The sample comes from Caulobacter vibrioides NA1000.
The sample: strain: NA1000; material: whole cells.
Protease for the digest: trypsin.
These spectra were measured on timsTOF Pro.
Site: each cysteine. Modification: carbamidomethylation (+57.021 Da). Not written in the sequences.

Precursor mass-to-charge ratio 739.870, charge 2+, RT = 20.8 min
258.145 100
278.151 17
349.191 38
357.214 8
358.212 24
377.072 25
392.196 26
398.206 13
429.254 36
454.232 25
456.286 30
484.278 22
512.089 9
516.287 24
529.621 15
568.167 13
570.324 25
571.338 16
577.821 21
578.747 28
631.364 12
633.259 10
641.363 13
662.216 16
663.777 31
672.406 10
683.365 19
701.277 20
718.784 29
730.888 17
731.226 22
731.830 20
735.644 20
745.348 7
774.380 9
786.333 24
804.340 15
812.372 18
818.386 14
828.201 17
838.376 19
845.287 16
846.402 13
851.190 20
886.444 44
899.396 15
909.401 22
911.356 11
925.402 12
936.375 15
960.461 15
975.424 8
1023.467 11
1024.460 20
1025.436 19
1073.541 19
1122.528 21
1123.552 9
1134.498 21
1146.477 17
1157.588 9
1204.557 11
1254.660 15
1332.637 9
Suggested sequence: SAVVVNAQESTM[Oxidation]AR
ID confidence: 90%
Molecular formula: C59H103N19O23S | Calculated monoisotopic mass: 1477.7195 Da | Explained intensity: 22% | Backbone bonds with an ion: 5 of 13 | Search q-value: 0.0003 | From protein: Glutamine--fructose-6-phosphate aminotransferase [isomerizing] (glmS, Q9ABV2) | Protein positions: 366-379 | Species: Caulobacter vibrioides | Measured neutral mass: 1477.725 Da
Explained peaks: 838.376 y7, 909.401 y8 +A, 1023.467 y9 +N, 1122.528 y10 +V, 258.145 b3 +SAV, 357.214 b4 +V, 456.286 b5 +V, 570.324 b6 +N, 641.363 b7 +A, 774.380 y7-CH4SO, 1157.588 y11-CH4SO, 1204.557 y11-NH3